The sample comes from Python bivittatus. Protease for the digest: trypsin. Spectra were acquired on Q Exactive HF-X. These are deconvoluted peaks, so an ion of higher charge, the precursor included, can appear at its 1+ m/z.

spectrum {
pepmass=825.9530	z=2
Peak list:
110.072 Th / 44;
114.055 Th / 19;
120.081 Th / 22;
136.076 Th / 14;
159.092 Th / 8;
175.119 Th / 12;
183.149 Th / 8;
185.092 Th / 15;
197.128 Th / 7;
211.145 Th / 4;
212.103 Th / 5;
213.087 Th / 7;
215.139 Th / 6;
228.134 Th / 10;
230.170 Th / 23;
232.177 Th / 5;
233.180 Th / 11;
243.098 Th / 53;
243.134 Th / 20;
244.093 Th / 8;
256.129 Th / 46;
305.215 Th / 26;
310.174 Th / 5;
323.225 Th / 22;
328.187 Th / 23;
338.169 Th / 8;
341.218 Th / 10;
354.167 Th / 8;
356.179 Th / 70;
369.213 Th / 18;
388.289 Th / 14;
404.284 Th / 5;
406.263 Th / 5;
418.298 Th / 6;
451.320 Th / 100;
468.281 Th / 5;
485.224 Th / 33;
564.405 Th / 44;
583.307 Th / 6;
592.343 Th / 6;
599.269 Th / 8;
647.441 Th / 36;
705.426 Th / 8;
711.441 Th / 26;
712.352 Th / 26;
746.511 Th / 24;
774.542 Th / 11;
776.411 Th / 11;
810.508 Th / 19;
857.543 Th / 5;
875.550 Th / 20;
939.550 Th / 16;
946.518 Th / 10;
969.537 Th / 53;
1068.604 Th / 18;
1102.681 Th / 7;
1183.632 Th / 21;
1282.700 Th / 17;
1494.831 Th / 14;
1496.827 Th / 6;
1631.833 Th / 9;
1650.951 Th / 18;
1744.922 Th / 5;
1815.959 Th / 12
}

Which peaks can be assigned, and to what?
{"451.32": "y1+ +K(+304.21)", "564.41": "y2+ +I", "711.44": "y3+ +M(+15.99)", "810.51": "y4+ +V", "939.55": "y5+ +E", "114.06": "b1+ +(+42.01)-A", "243.10": "b2+ +E", "356.18": "b3+ +L", "485.22": "b4+ +E", "599.27": "b5+ +N", "712.35": "b6+ +L", "647.44": "y3-CH4SO+", "746.51": "y4-CH4SO+", "875.55": "y5-CH4SO+", "1102.68": "y7-CH4SO+", "338.17": "b3-H2O+", "328.19": "a3+", "305.22": "whole tag"}

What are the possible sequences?
(+42.01)-AELENLEVM(+15.99)IK(+304.21)
Estimated confidence: very high